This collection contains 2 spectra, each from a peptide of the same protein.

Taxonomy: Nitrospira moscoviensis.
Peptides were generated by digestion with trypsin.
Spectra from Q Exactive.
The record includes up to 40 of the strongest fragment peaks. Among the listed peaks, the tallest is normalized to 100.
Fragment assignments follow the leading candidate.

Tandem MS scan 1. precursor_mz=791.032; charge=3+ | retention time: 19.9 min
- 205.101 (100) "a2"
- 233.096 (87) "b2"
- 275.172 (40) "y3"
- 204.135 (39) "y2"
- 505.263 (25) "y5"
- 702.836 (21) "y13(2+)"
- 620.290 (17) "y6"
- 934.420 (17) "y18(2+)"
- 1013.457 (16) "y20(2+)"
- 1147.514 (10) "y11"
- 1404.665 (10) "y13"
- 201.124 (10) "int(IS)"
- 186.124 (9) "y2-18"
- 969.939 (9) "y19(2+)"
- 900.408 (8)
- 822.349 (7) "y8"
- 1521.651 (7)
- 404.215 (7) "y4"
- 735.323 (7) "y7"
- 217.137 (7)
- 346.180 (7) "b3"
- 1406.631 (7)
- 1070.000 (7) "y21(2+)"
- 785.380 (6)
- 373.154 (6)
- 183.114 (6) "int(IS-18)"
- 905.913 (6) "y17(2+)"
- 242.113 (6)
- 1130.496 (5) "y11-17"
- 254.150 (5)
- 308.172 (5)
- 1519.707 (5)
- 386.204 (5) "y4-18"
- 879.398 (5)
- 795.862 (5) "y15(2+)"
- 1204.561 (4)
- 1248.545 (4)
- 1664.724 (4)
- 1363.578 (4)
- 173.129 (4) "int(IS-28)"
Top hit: TMISAGGYADTRPVESN[Deamidated]DTEAGK, probability 0.99

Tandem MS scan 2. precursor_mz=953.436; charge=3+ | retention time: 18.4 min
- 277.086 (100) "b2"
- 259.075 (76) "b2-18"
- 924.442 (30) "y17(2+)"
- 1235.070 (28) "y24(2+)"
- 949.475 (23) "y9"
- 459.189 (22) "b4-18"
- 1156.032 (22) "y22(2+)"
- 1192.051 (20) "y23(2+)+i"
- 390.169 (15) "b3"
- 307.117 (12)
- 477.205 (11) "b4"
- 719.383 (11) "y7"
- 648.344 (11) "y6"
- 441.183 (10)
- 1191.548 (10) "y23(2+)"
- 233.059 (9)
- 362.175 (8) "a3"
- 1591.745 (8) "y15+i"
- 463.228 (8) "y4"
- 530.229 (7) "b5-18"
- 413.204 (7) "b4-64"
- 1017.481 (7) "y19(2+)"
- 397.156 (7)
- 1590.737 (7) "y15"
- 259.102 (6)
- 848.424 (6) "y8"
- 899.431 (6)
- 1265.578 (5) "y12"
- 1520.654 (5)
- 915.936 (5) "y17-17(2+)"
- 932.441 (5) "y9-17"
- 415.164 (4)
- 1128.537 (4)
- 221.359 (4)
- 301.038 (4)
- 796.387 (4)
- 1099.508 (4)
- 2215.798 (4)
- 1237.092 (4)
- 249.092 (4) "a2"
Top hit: [Formyl]-TM[Oxidation]ISAGGYADTRPVESNDTEAGKSSNR, probability 0.90

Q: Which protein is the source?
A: OmpA-like domain-containing protein (NITMOv2_2507, A0A0K2GD97).

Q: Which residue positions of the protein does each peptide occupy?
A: TMISAGGYADTRPVESNDTEAGK (468-490), TMISAGGYADTRPVESNDTEAGKSSNR (468-494).

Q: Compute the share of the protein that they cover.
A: Sequence coverage is 5% (27 of 513 residues).